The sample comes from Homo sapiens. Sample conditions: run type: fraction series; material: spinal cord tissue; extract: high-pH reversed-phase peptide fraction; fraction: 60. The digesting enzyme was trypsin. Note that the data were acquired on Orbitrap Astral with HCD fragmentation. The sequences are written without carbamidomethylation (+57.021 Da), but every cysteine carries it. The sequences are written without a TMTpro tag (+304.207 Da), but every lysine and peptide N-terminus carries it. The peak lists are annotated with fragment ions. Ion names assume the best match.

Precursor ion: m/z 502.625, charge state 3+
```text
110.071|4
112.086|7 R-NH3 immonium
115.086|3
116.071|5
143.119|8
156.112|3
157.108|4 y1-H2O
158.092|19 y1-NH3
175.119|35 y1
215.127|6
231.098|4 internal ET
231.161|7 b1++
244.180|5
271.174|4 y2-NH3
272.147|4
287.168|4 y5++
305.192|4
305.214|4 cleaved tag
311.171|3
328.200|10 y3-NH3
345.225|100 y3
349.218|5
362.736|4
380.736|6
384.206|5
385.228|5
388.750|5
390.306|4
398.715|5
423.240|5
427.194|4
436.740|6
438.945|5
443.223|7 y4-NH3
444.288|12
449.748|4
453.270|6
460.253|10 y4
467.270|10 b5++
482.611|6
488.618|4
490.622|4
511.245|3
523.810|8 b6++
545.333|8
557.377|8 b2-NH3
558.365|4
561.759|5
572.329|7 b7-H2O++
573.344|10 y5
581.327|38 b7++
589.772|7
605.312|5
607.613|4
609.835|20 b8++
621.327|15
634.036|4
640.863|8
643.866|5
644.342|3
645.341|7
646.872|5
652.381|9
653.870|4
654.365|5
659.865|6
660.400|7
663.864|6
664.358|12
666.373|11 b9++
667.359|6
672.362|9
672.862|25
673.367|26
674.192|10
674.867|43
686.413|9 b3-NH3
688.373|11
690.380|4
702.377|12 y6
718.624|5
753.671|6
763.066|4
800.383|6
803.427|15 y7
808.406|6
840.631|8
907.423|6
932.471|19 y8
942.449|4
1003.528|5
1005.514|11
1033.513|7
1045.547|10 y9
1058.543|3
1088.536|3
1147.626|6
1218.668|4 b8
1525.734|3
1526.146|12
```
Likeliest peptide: RLETELDGLR (firm, 99%)
Mods: only the fixed ones
Chemical formula: C58[13C]7H113N17[15N]2O21
Matched intensity: 44%
Bond coverage: 9 of 9
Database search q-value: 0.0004
Taxon: Homo sapiens
Precursor neutral mass: 1504.853 Da